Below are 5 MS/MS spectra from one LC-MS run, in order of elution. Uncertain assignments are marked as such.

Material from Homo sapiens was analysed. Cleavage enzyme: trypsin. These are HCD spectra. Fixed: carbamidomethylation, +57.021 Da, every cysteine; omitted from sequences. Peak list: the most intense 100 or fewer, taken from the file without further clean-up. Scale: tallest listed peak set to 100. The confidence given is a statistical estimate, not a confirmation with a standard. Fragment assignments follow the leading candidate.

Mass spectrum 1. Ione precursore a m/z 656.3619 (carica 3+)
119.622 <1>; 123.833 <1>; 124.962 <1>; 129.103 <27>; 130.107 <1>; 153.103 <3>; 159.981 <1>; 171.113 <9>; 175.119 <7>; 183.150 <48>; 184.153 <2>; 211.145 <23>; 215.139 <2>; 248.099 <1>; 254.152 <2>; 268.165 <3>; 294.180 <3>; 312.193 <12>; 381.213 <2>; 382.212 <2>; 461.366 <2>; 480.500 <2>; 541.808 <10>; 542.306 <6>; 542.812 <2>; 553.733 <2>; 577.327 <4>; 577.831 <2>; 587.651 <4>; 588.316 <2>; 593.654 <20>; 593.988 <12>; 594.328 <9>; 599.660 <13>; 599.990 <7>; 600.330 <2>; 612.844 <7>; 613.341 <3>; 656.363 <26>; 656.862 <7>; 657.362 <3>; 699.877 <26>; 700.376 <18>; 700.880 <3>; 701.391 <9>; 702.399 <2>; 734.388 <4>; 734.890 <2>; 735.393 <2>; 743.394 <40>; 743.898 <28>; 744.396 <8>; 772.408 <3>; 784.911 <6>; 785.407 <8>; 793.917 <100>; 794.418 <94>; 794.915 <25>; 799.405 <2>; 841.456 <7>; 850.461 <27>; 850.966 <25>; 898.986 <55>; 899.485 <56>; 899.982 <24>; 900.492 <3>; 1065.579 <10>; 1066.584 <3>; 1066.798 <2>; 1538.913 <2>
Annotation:
b1: 171.113
y1: 175.119
internal-PL-CO: 183.150
internal-PL-CO 13C: 184.153
internal-PL: 211.145
internal-LT: 215.139
b2: 268.165
internal-PLT-H2O: 294.180
internal-PLT: 312.193
y9^2: 541.808
y9^2 13C: 542.306
y9^2 13C2: 542.812
y10^2: 577.327
y10^2 13C: 577.831
y17^3: 599.660
y17^3 13C: 599.990
y17^3 13C2: 600.330
y11^2: 612.844
y11^2 13C: 613.341
p^3: 656.363
y13^2: 699.877
y13^2 13C: 700.376
y13^2 13C2: 700.880
y6: 701.391
y6 13C: 702.399
y14-H2O^2: 734.388
y14-H2O^2 13C: 734.890
y14-H2O^2 13C2: 735.393
b7: 743.394
b7 13C: 744.396
y15-H2O^2: 784.911
y15-NH3^2: 785.407
y15^2: 793.917
y15^2 13C: 794.418
y15^2 13C2: 794.915
y16-H2O^2: 841.456
y16^2: 850.461
y16^2 13C: 850.966
y17^2: 898.986
y17^2 13C: 899.485
y17^2 13C2: 899.982
y17^2 13C3: 900.492
y9-NH3: 1065.579
y9-NH3 13C: 1066.584
Candidate: [+42.0106]-KPLTSSSAAPQRPISTQR (99%)
Protein: Microtubule-associated protein RP/EB family member 1 (MAPRE1, Q15691)
Residues the ladder does not order: T4-S5, P10-R12, P13-Q17

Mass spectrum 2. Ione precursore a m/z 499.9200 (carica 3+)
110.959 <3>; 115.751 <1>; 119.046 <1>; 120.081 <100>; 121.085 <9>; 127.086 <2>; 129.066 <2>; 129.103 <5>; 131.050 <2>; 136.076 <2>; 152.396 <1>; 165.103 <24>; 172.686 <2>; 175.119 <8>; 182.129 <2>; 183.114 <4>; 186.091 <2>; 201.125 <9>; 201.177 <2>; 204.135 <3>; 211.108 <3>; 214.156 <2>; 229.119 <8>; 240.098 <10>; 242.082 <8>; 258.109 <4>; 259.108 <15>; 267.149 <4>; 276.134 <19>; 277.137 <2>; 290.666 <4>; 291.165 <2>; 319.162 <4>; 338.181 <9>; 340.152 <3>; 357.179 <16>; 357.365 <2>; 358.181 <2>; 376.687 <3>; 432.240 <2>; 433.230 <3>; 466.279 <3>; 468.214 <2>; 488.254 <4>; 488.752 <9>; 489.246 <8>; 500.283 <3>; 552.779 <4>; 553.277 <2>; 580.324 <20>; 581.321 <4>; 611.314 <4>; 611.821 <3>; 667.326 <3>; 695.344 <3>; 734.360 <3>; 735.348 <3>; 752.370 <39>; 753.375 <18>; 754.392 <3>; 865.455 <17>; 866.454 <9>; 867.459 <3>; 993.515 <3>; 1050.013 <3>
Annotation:
imm F: 120.081
imm F 13C: 121.085
imm Y: 136.076
y1: 175.119
internal-VE-CO: 201.125
internal-VE-H2O: 211.108
internal-VE: 229.119
internal-EQ-H2O: 240.098
internal-EQ: 258.109
b2-NH3: 259.108
b2: 276.134
b2 13C: 277.137
y4^2: 290.666
y4^2 13C: 291.165
y2: 338.181
internal-QVE: 357.179
internal-QVE 13C: 358.181
y6^2: 376.687
y7^2: 433.230
y3: 466.279
y8-H2O^2: 488.254
y8-NH3^2: 488.752
y9-H2O^2: 552.779
y9-H2O^2 13C: 553.277
y4: 580.324
y10^2: 611.314
y10^2 13C: 611.821
y5: 695.344
y6-H2O: 734.360
y6-NH3: 735.348
y6: 752.370
y6 13C: 753.375
y7: 865.455
y7 13C: 866.454
y7 13C2: 867.459
y8: 993.515
Candidate: FQVEQIGDNKYR with an M+1 precursor (90%)
Protein: Dystonin (DST, Q03001)
Residues the ladder does not order: F1-Q2, V3-E4

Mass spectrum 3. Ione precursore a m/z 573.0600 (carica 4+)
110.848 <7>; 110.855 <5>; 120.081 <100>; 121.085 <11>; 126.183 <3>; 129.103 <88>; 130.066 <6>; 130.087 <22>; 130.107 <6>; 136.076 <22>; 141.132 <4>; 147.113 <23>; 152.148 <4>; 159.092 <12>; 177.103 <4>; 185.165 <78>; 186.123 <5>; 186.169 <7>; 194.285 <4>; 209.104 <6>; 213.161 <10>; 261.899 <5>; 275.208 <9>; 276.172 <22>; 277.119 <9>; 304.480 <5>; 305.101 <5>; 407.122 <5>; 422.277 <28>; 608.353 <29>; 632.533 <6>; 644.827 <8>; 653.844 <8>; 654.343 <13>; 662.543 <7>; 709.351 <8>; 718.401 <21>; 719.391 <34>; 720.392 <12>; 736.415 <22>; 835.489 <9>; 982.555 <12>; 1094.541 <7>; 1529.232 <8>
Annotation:
imm F: 120.081
imm F 13C: 121.085
y1-H2O: 129.103
y1-NH3: 130.087
y1-H2O 13C: 130.107
y1: 147.113
imm W: 159.092
a2: 185.165
internal-KG: 186.123
a2 13C: 186.169
b2: 213.161
y2: 275.208
internal-KF: 276.172
internal-FE: 277.119
y3: 422.277
y4: 608.353
b11^2: 653.844
b11^2 13C: 654.343
y5-NH3: 719.391
y5-NH3 13C: 720.392
y5: 736.415
y6: 835.489
y7: 982.555
Candidate: LVKGKFQDNFEFVQWFKK with an M+1 precursor (55%); LVKGKFQDN[+0.9840]FEFVQWFKK (20%); LVKGKFQ[+0.9840]DNFEFVQWFKK (15%)
Protein: Microtubule-associated protein RP/EB family member 1 (MAPRE1, Q15691)

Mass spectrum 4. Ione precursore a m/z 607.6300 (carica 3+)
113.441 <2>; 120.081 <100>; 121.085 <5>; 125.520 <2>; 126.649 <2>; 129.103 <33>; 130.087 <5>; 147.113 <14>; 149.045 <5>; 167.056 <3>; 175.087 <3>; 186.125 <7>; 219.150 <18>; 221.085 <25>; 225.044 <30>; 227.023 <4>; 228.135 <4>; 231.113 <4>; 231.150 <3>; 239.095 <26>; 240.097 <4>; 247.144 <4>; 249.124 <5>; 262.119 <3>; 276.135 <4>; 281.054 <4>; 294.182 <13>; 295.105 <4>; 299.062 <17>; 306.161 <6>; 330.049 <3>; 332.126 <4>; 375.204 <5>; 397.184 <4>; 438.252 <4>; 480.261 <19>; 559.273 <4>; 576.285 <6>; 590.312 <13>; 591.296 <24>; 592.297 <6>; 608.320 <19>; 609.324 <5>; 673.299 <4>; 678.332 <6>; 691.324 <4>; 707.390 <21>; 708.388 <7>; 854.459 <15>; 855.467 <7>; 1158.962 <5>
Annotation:
imm F: 120.081
imm F 13C: 121.085
y1-H2O: 129.103
y1-NH3: 130.087
y1: 147.113
b2: 186.125
internal-FV-CO: 219.150
internal-VQ: 228.135
internal-FV: 247.144
internal-FQ: 276.135
y2: 294.182
internal-FVQ: 375.204
y3: 480.261
b5: 576.285
y4-H2O: 590.312
y4-NH3: 591.296
y4-NH3 13C: 592.297
b6-H2O: 673.299
y5: 707.390
y5 13C: 708.388
y6: 854.459
y6 13C: 855.467
Candidate: GKFQDN[+0.9840]FEFVQWFK (65%); GKFQDNFEFVQWFK with an M+1 precursor (30%)
A deamidated peptide is hard to tell from a heavier isotope of the unmodified one.
Protein: Microtubule-associated protein RP/EB family member 1 (MAPRE1, Q15691)

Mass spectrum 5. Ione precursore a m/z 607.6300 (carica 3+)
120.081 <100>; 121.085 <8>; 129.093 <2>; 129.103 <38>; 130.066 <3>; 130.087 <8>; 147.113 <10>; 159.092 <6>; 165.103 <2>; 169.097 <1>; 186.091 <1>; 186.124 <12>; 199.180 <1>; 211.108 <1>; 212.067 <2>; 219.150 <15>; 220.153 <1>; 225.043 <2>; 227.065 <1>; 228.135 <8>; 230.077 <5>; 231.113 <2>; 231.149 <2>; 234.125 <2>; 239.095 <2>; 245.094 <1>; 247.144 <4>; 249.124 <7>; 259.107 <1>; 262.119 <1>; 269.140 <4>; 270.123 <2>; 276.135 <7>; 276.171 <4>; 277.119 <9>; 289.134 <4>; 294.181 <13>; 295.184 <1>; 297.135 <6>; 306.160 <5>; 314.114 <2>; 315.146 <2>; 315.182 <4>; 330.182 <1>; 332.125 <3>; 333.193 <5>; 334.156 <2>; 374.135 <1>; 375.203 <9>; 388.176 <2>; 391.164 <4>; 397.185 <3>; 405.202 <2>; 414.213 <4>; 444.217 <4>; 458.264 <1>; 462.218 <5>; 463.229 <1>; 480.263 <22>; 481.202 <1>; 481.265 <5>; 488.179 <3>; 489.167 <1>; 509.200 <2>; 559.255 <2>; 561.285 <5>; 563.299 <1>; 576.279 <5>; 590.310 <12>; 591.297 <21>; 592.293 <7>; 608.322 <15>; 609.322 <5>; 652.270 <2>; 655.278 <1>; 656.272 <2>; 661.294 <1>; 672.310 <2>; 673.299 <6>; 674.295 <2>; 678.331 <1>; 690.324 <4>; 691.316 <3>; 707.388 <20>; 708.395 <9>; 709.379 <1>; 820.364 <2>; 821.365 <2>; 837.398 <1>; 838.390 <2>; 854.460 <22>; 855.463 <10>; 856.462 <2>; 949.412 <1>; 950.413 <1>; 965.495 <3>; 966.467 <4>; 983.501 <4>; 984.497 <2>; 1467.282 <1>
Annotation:
imm F: 120.081
imm F 13C: 121.085
y1-H2O: 129.103
y1-NH3: 130.087
y1: 147.113
imm W: 159.092
b2-NH3: 169.097
b2: 186.124
internal-FV-CO: 219.150
internal-FV-CO 13C: 220.153
internal-VQ: 228.135
internal-DN: 230.077
internal-NF-CO: 234.125
internal-FV: 247.144
internal-FE-CO: 249.124
internal-FE-H2O: 259.107
internal-NF: 262.119
internal-FQ: 276.135
y2-H2O: 276.171
internal-FE: 277.119
y2: 294.181
y2 13C: 295.184
internal-WF-CO: 306.160
internal-QW: 315.146
b3-H2O: 315.182
b3: 333.193
internal-WF: 334.156
internal-FVQ: 375.203
internal-FQD: 391.164
internal-VQW: 414.213
internal-QWF: 462.218
y3: 480.263
y3 13C: 481.265
b5-NH3: 559.255
internal-FVQW: 561.285
b5: 576.279
y4-H2O: 590.310
y4-NH3: 591.297
b6-H2O: 672.310
b6-NH3: 673.299
b6: 690.324
y5: 707.388
y5 13C: 708.395
b7-NH3: 820.364
b7-NH3 13C: 821.365
b7: 837.398
y6: 854.460
y6 13C: 855.463
y6 13C2: 856.462
b8-NH3: 949.412
b8-NH3 13C: 950.413
y7-H2O: 965.495
y7-NH3: 966.467
y7: 983.501
y7 13C: 984.497
Candidate: GKFQDNFEFVQWFK with an M+1 precursor (90%)
Protein: Microtubule-associated protein RP/EB family member 1 (MAPRE1, Q15691)
Residues the ladder does not order: G1-K2, Q4-D5, V10-Q11